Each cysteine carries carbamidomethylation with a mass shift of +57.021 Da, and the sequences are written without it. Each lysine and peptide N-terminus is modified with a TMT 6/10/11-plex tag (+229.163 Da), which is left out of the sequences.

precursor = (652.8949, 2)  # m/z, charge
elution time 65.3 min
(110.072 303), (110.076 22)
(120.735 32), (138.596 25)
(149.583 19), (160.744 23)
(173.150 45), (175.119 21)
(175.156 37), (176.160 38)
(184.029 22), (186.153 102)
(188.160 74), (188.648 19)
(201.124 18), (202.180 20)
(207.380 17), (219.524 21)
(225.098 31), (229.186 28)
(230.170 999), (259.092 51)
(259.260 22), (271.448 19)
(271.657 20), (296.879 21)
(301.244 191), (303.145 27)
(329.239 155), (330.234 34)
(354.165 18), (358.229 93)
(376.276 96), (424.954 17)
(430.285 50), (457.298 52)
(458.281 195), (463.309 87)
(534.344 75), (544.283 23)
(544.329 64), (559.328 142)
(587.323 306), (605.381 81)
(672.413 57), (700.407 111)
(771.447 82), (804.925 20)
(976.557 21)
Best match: VEEIAASK (99%)
Modifications: only the fixed ones; Monoisotopic mass: 1303.7753 Da; Precursor error: -0.0 ppm; Intensity explained: 65%; Bond coverage: 7 of 7; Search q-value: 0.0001; From protein: Large ribosomal subunit protein eL20 (RPL18A, Q02543); Measured neutral mass: 1303.775 Da; Residues whose order the peaks leave open: none
Fragment matches: 230.170: tag ion, 301.244: a1, 329.239: b1, 376.276: y1, 430.285: a2, 458.281: b2, 463.309: y2, 534.344: y3, 559.328: a3, 587.323: b3, 605.381: y4, 672.413: a4, 700.407: b4, 771.447: b5, 976.557: y7

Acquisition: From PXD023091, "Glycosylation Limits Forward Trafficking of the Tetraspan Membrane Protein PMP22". The sample material stems from Homo sapiens. Recorded for this sample: strain: HEK293; material: cell lysate; treatment: anti-myc co-immunoprecipitation (PMP22 bait); extract: anti-myc immunoprecipitate; method: TMT 6-plex, MudPIT LC-MS/MS. The protease here was trypsin. Fragmentation technique: HCD.